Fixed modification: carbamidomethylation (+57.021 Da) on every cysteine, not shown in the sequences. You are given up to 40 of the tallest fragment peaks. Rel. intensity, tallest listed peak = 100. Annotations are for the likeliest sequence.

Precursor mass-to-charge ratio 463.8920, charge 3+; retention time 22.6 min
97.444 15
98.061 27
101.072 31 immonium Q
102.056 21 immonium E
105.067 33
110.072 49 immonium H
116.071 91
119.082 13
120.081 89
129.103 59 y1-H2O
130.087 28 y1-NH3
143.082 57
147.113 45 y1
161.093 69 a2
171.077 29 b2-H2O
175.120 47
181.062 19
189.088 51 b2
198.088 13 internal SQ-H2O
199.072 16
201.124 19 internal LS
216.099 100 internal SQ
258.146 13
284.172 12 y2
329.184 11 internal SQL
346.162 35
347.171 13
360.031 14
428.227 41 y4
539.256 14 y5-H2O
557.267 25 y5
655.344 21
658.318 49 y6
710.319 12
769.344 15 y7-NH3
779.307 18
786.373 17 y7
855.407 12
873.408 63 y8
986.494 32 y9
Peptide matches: {"STSQLSQTESGHK": "secure, 99%"}
Modified residues: none
Mass error: +0.7 ppm
Matched intensity: 59%
Bonds covered: 9 of 12
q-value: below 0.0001
Observed mass: 1388.654 Da
Order not fixed by the main ion series: S1-T2, S3-Q4, S10-G11

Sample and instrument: Sample origin: Mus musculus. Conditions of this sample: material: whole brain lysate immunoprecipitate; treatment: anti-Gαo IP, GTPγS; dose: 100 µM nucleotide; extract: gel plug in-gel tryptic digest. Cleavage enzyme: trypsin. Fragmentation: HCD; instrument: Q Exactive Plus.